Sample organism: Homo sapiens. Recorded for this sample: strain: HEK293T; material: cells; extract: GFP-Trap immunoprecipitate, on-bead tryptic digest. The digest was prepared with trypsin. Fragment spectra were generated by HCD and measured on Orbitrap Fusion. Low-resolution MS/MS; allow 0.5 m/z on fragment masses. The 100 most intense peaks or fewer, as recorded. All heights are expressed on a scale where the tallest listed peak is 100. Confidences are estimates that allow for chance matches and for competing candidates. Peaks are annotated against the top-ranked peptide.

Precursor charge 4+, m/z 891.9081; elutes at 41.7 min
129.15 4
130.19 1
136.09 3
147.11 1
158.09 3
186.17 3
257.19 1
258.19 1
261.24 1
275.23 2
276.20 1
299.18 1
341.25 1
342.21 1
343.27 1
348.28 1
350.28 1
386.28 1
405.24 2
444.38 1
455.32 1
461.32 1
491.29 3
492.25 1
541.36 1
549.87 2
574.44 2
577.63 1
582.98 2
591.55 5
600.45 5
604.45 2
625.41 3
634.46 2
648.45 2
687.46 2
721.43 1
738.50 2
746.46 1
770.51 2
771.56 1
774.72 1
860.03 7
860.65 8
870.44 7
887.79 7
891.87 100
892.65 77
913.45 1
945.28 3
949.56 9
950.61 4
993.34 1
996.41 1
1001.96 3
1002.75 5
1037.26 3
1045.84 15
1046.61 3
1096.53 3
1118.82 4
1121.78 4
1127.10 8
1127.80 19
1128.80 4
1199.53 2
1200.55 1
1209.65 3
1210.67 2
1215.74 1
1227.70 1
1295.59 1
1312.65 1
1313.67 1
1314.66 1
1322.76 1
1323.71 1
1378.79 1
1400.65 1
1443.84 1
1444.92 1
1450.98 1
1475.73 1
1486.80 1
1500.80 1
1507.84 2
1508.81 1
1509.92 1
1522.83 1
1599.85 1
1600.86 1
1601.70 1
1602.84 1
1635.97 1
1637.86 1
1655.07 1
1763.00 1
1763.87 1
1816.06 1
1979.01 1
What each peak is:
y1 +K: 147.11
y2 +Q: 275.23
y4 +SE: 491.29
y5 +I: 604.45
y17++: 945.28
y18++ +N: 1001.96
y19++ +S: 1045.84
y20++ +Y: 1127.10
b2 +NA: 186.17
b10++: 549.87
b11 +T: 1199.53
b11++: 600.45
b12 +L: 1312.65
b13 +Y: 1475.73
b13++: 738.50
y1-H2O: 129.15
y2-H2O: 257.19
y2-NH3: 258.19
y3-H2O: 386.28
b12-NH3: 1295.59
a2: 158.09
Y immonium: 136.09
b11 isotope: 1200.55
b12 isotope: 1313.67
Hits: {"NASEDNHSENTLYSNDNGSNLQREATVISEQK": "90%"}
PTMs: none
Calculated mass: 3563.5997 Da
Precursor error: +1.0 ppm
Cleavages seen: 11 of 31
Organism: Homo sapiens
Observed mass: 3563.603 Da